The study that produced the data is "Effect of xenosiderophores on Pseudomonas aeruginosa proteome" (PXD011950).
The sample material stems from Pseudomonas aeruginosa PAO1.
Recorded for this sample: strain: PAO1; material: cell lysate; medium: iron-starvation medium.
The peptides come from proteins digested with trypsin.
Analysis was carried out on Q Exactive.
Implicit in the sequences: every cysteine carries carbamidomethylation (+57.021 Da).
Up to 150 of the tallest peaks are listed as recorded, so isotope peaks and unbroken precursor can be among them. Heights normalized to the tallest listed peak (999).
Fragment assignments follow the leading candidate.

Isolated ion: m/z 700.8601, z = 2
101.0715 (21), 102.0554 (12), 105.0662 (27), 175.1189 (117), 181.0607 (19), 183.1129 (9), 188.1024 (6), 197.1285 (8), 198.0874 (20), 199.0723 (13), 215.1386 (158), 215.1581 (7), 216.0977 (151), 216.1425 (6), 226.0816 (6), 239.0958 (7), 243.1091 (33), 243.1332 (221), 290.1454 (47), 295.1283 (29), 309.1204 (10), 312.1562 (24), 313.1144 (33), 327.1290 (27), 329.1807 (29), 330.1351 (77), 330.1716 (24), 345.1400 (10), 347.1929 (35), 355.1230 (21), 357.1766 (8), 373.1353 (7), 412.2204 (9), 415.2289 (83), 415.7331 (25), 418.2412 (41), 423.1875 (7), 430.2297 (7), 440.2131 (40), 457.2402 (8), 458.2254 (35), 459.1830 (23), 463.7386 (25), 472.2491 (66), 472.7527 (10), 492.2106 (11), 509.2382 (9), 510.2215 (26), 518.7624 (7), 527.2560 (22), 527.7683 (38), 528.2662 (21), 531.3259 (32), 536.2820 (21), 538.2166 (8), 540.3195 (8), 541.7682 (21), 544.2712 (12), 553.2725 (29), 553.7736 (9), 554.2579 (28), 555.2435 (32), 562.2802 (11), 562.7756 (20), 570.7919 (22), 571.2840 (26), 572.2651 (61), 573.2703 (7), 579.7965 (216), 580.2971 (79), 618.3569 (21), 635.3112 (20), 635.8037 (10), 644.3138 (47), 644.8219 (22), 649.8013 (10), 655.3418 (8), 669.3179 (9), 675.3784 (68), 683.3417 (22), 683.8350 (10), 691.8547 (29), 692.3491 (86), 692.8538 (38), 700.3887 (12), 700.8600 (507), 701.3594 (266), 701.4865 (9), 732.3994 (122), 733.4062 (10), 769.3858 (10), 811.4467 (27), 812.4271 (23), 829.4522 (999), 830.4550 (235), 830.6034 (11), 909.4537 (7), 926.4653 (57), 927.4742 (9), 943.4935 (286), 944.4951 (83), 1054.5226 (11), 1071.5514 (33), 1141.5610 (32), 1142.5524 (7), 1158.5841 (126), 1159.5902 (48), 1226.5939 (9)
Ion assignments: 175.12 -> y1 +R, 290.15 -> y2 +D, 418.24 -> y3 +K, 531.33 -> y4 +I, 618.36 -> y5 +S, 675.38 -> y6 +G, 732.40 -> y7 +G, 829.45 -> y8 +P, 415.23 -> y8++, 943.49 -> y9 +N, 472.25 -> y9++, 1071.55 -> y10 +Q, 536.28 -> y10++, 1158.58 -> y11 +S, 579.80 -> y11++, 644.31 -> y12++ +E, 243.13 -> b2 +LE, 458.23 -> b4 +SQ, 572.27 -> b5 +N, 669.32 -> b6 +P, 1226.59 -> b12, 811.45 -> y8-H2O, 812.43 -> y8-NH3, 926.47 -> y9-NH3, 463.74 -> y9-NH3++, 1054.52 -> y10-NH3, 527.77 -> y10-NH3++, 1141.56 -> y11-NH3, 570.79 -> y11-H2O++, 571.28 -> y11-NH3++, 635.31 -> y12-H2O++, 635.80 -> y12-NH3++, 312.16 -> b3-H2O, 440.21 -> b4-H2O, 554.26 -> b5-H2O, 555.24 -> b5-NH3, 215.14 -> a2, 430.23 -> a4, 544.27 -> a5, 691.85 -> prec-H2O++, 692.35 -> prec-NH3++, 700.86 -> prec++, 188.10 -> int SQ-CO, 198.09 -> int SQ-H2O, 216.10 -> int SQ, 243.11 -> int QN, 327.13 -> int ESQ-H2O, 345.14 -> int ESQ, 412.22 -> int PGGSI, 459.18 -> int ESQN, 101.07 -> imm Q, 102.06 -> imm E, 216.14 -> a2 M+1, 415.73 -> y8++ M+1, 472.75 -> y9++ M+1, 528.27 -> y10-NH3++ M+1, 573.27 -> b5 M+1, 580.30 -> y11++ M+1, 692.85 -> prec-NH3++ M+1, 701.36 -> prec++ M+1, 733.41 -> y7 M+1, 830.46 -> y8 M+1, 927.47 -> y9-NH3 M+1, 944.50 -> y9 M+1, 1159.59 -> y11 M+1
Proposed peptide: LESQNPGGSIKDR
Match probability: 0.99
Molecular formula: C57H97N19O22
Matched intensity: 88%
Bond coverage: 12 of 12
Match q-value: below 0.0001
Source protein: Cysteine synthase B (PA0399, Q9I6A1)
Measured neutral mass: 1399.706 Da